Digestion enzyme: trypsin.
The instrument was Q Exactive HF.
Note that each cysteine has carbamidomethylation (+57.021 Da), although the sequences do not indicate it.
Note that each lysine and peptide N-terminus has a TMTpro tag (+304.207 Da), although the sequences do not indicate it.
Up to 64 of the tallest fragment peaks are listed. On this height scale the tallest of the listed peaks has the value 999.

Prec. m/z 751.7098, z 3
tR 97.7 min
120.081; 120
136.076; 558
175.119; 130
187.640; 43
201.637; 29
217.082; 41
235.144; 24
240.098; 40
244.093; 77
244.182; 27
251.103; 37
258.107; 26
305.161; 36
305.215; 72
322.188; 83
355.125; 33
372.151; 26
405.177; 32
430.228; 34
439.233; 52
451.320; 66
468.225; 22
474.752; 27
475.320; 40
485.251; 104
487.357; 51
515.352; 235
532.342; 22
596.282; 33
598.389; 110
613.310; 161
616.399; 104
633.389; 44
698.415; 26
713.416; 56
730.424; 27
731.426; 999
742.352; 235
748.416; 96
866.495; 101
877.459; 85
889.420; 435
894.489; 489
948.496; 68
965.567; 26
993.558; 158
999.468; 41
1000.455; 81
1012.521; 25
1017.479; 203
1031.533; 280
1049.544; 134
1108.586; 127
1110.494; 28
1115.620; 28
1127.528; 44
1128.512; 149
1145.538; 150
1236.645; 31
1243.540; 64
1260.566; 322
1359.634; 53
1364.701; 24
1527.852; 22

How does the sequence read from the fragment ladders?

A neutral mass of 2252.108 Da follows from the precursor at m/z 751.7098 with charge 3+.

y series | from C-terminus | start H2O + H+ (19.018):
y1 175.119: +156.101 = R
y2 322.188: +147.069 = F
y3 485.251: +163.063 = Y
y4 613.310: +128.059 = Q
y5 742.352: +129.042 = E
y6 889.420: +147.068 = F
y7 1017.479: +128.059 = Q
y8 1145.538: +128.059 = Q
y9 1260.566: +115.028 = D
y10 1359.634: +99.068 = V
Beyond the last y ion, up to the whole peptide (MH+): 893.48 = an unassigned stretch

Here is the b series, read from the N-terminus and starting from a proton (1.007):
b2 515.352: +514.345 = perhaps L/I + P, after taking off the terminal +304.21 (order unknown)
b3 616.399: +101.047 = T
b4 731.426: +115.027 = D
b5 894.489: +163.063 = Y
b6 993.558: +99.069 = V
b7 1108.586: +115.028 = D
b8 1236.645: +128.059 = Q
b9 1364.701: +128.056 = Q

Putting the steps together: [gap 514.345]TDYVDQQFEQYFR. This is not a full sequence.

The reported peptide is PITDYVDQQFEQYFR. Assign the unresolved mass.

514.345 = (tmtpro)-PI (calculated 514.344)
Whole peptide: calculated 2252.107 Da, measured 2252.108.

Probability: 99%
Assigned peaks: 120.081: Imm-F, 136.076: Imm-Y, 175.119: y1, 217.082: TD internal, 240.098: EQ-H2O internal, 244.093: DQ internal, 258.107: EQ internal, 305.161: y2-NH3, 305.215: cleaved tag, 322.188: y2, 372.151: DQQ internal, 405.177: QFE internal, 468.225: y3-NH3, 485.251: y3, 487.357: a2, 515.352: b2, 596.282: y4-NH3, 598.389: b3-H2O, 613.310: y4, 616.399: b3, 713.416: b4-H2O, 731.426: b4, 742.352: y5, 866.495: a5, 889.420: y6, 894.489: b5, 965.567: a6, 993.558: b6, 999.468: y7-H2O, 1000.455: y7-NH3, 1017.479: y7, 1108.586: b7, 1127.528: y8-H2O, 1128.512: y8-NH3, 1145.538: y8, 1236.645: b8, 1243.540: y9-NH3, 1260.566: y9, 1359.634: y10, 1364.701: b9